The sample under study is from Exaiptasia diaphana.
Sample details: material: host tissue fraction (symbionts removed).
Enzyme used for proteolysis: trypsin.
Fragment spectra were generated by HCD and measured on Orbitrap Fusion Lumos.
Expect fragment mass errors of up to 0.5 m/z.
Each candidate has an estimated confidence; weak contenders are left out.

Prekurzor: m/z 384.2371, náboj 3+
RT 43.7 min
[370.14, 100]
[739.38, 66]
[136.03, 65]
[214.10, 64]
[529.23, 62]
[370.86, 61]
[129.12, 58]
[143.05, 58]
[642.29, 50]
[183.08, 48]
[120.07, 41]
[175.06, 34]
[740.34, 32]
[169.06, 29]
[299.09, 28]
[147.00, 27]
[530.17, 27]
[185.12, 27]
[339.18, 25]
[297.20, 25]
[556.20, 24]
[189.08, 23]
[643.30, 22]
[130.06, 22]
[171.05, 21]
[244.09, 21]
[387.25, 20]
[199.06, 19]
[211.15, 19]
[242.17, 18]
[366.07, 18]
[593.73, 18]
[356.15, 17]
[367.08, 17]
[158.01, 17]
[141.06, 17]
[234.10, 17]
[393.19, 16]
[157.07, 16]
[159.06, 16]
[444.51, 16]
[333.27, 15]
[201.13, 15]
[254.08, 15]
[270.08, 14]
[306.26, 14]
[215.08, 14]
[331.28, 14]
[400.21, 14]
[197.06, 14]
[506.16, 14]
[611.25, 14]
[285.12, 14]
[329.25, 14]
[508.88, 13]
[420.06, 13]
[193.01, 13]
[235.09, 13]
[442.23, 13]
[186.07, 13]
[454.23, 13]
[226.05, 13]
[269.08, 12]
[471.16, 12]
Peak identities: 147.00: y1 +K, 244.09: y2 +P, 400.21: y3 +R, 529.23: y4 +E, 642.29: y5 +I, 739.38: y6 +P, 370.14: y6++, 242.17: b2 +[+57.0215]-AL, 299.09: b3 +G, 454.23: b8++, 226.05: y2-H2O, 214.10: a2, 129.12: b1 or y1-H2O, 530.17: y4 isotope, 643.30: y5 isotope, 740.34: y6 isotope
Shortlist:
- [+57.0215]-ALGLPIERPK (prob. 75%)